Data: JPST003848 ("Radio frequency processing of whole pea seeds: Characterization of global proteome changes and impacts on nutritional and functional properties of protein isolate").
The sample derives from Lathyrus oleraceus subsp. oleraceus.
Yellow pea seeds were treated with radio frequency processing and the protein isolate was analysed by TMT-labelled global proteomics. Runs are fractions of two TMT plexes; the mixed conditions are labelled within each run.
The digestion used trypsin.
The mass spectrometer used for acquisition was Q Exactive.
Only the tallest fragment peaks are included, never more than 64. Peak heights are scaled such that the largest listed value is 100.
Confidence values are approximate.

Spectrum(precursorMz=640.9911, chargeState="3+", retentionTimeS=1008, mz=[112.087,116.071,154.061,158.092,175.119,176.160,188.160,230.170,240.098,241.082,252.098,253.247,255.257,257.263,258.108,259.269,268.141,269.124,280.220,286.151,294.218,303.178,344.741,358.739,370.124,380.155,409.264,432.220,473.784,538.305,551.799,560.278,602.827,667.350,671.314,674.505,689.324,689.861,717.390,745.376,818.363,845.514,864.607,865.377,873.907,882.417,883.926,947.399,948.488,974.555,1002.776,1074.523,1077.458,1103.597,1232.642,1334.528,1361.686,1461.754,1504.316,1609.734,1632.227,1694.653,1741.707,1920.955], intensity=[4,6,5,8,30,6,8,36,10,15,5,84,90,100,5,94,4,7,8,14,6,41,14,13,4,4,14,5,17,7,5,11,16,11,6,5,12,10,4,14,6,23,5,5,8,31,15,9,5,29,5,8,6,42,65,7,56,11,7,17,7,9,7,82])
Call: (tmt)-K(tmt)EEEEEEQEQR [very high, 99%]
Modified residues: a TMT 6/10/11-plex tag on the N-terminus and a TMT 6/10/11-plex tag on K1
Formula: C73[13C]8H131N19[15N]2O32
Calculated mass: 1919.9478 Da
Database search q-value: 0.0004
Measured neutral mass: 1919.951 Da
Stretches of unproven order: none
Assigned peaks:
y1	175.119
y2	303.178
y3	432.220
y4	560.278
y5	689.324
y6	818.363
y7	947.399
y10	1334.528
b1++	294.218
b2++	358.739
b3	845.514
b4	974.555
b5	1103.597
b6	1232.642
b7	1361.686
b8++	745.376
y1-NH3	158.092
y2-NH3	286.151
y5-H2O	671.314
parent	1920.955
imm(R-NH3)	112.087
tag ion	230.170